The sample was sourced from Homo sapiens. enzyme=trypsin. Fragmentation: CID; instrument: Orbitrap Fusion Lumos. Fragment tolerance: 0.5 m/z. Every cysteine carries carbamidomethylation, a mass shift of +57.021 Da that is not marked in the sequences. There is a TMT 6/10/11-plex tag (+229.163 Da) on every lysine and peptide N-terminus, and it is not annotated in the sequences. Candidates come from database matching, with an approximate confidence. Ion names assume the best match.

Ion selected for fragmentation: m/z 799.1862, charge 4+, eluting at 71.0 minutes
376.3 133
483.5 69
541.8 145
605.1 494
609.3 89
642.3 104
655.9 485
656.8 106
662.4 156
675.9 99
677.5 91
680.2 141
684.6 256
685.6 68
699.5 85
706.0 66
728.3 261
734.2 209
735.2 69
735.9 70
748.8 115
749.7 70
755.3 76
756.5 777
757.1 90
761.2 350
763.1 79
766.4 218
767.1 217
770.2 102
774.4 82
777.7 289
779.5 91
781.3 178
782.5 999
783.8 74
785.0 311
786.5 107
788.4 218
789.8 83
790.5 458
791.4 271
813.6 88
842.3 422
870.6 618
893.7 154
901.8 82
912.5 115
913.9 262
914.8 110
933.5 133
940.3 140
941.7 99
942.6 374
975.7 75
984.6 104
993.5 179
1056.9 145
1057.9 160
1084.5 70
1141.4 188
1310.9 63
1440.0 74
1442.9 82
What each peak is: [(376.3, "y1 +K"), (677.5, "y4 +GED"), (842.3, "y13++"), (870.6, "y14++ +G"), (913.9, "y15++ +S"), (942.6, "y16++ +G"), (1056.9, "y19++ +GAT"), (1141.4, "y21++ +PA"), (761.2, "y21+++"), (699.5, "b4"), (1310.9, "b11"), (655.9, "b11++"), (684.6, "b12++ +G"), (728.3, "b13++ +S"), (756.5, "b14++ +G"), (785.0, "b15++ +G"), (940.3, "b26+++"), (605.1, "y7++ or b10++"), (662.4, "y8++ or y17+++"), (813.6, "b16++ or y12++")]
Match: RVTLLTPAGATGSGGGTSGDSSKGEDK
Match probability: 99%
Modifications: only the fixed ones | Matched intensity: 47% | Bond coverage: 10 of 26 | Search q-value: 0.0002 | Source protein: Regulator of nonsense transcripts 3B (UPF3B, Q9BZI7) | Position in protein: 13-39 | Observed mass: 3192.716 Da | Stretches of unproven order: R1-L4, L5-T6, P7-A8, G9-T11, G16-K23, G24-D26